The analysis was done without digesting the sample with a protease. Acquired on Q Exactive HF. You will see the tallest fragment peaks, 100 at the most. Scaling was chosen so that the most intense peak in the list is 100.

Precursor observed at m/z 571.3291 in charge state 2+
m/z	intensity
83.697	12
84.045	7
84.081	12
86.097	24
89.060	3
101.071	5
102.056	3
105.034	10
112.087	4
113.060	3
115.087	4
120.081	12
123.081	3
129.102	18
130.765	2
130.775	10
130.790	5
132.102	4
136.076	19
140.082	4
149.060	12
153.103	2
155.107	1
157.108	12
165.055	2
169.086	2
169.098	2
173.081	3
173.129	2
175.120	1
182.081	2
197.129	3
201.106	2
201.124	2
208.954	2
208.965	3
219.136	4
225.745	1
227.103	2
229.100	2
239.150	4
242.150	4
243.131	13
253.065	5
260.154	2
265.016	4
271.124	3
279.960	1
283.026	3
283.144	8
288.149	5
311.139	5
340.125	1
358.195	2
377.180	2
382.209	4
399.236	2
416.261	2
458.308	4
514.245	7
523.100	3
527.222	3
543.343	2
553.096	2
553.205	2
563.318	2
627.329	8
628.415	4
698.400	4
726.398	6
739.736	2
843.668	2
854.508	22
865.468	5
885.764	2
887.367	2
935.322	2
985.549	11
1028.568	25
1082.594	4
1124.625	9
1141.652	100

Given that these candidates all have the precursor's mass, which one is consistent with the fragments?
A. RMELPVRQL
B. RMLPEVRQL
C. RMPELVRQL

RMPELVRQL, choice C. The b and y ions that match come to 7 for A, 7 for B and 9 for C.

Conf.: very strong
Peaks accounted for: y1+ 132.102 | y3+ 416.261 | y5+ 628.415 | y7+ 854.508 | y8+ 985.549 | b2+ 288.149 | b4+ 514.245 | b5+ 627.329 | b6+ 726.398 | y2-H2O+ 242.150 | y2-NH3+ 243.131 | y3-NH3+ 399.236 | b2-NH3+ 271.124 | b7-NH3+ 865.468 | a2+ 260.154 | a6+ 698.400 | precursor+ 1141.652 | immonium E-H2O 84.045 | immonium L/I 86.097 | immonium Q 101.071 | immonium E 102.056 | immonium R-NH3 112.087